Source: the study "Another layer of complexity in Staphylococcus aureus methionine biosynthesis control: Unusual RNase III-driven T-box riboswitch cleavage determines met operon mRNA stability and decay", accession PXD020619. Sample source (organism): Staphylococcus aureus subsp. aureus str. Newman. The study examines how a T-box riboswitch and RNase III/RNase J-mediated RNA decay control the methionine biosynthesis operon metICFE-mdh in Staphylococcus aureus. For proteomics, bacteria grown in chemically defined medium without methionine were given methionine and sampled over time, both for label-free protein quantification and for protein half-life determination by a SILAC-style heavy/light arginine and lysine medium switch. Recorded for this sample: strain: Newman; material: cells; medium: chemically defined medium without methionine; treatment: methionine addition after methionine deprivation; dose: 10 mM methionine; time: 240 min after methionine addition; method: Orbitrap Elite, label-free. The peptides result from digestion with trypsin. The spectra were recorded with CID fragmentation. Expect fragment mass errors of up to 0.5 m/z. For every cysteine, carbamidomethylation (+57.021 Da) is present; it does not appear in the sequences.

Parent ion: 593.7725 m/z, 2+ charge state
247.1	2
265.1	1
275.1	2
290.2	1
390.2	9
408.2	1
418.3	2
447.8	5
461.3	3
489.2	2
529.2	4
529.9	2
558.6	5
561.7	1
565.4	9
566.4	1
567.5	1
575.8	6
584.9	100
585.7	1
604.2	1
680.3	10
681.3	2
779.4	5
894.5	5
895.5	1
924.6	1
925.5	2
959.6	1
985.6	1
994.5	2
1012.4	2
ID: EYDVDFKDR
Conf.: confident
PTMs: none
Monoisotopic mass: 1185.5302 Da
Precursor error: +0.2 ppm
Matched intensity: 84%
Backbone bonds with an ion: 8 of 8
Protein: Foldase protein PrsA (prsA, A6QI23)
Residues: 282-290
Organism: Staphylococcus aureus
Neutral mass: 1185.530 Da
Peak annotations: 584.9 (prec-H2O^2) | 680.3 (y5) | 565.4 (y4) | 390.2 (b3-H2O or y6^2) | 779.4 (y6) | 894.5 (y7) | 447.8 (y7^2) | 529.2 (y8^2) | 681.3 (y5 iso1) | 418.3 (y3) | 489.2 (b4-H2O) | 994.5 (b8-H2O) | 1012.4 (b8) | 566.4 (y4 iso1) | 895.5 (y7 iso1) | 408.2 (b3) | 290.2 (y2)